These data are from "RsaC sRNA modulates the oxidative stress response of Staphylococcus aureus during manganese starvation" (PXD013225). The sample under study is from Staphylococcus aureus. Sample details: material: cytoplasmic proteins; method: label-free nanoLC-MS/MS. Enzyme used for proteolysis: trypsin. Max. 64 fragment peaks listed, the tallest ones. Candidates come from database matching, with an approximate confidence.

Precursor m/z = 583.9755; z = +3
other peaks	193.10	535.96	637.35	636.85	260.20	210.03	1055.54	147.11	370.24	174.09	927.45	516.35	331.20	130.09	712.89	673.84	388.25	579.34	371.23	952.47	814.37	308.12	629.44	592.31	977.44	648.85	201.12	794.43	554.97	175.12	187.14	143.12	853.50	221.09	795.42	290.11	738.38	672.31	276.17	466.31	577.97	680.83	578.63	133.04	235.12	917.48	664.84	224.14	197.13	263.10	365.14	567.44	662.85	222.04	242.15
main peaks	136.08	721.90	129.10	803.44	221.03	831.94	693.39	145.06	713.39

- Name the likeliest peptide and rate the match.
  SGYGLDRENELKQLK - confident

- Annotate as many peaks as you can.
  129.10 (y1-H2O) | 130.09 (y1-NH3) | 136.08 (immonium Y) | 145.06 (b2) | 147.11 (y1) | 193.10 (int(GY-CO)) | 221.09 (int(GY)) | 242.15 (int(QL)) | 260.20 (y2) | 290.11 (b3-H2O) | 308.12 (b3) | 365.14 (b4) | 370.24 (y3-H2O) | 371.23 (y3-NH3) | 388.25 (y3) | 516.35 (y4) | 535.96 (y13^3+) | 554.97 (y14^3+) | 577.97 (p-H2O^3+) | 579.34 (y9^2+) | 629.44 (y5) | 636.85 (y10^2+) | 637.35 (y10^2+ iso1) | 693.39 (y11^2+) | 712.89 (y12-H2O^2+) | 713.39 (y12-NH3^2+) | 721.90 (y12^2+) | 794.43 (y13-H2O^2+) | 803.44 (y13^2+) | 831.94 (y14^2+)